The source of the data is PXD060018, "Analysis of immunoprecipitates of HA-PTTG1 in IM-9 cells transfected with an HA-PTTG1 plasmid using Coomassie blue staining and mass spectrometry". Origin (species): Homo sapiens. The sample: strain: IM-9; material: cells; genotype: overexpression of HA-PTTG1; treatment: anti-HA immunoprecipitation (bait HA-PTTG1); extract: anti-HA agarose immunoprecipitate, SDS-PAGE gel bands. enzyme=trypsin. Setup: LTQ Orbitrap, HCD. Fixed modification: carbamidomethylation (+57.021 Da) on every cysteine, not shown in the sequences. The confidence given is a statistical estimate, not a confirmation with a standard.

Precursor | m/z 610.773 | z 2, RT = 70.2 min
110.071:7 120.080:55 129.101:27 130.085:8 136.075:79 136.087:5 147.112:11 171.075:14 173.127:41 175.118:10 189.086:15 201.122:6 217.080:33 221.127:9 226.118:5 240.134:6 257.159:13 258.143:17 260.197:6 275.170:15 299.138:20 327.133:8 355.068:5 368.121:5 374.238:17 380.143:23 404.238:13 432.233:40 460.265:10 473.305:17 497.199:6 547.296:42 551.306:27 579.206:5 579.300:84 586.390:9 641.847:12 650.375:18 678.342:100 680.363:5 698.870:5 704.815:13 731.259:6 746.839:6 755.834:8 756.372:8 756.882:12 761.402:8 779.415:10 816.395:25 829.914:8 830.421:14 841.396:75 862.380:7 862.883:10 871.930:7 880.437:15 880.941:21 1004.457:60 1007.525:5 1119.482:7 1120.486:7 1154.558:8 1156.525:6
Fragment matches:
ion	m/z
y1 +R	175.118
y3 +WV	460.265
y4 +S	547.296
y6 +YM	841.396
y7 +Y	1004.457
y8 +D	1119.482
b2 +TD	217.080
b3 +Y	380.143
y2-17	257.159
a2	189.086
immonium Y	136.075
y8 13C	1120.486
Top hit: TDYYMSWVR - 0.99
Molecular formula: C56H77N13O16S | Calculated mass: 1219.5332 Da | Share of listed intensity explained: 31%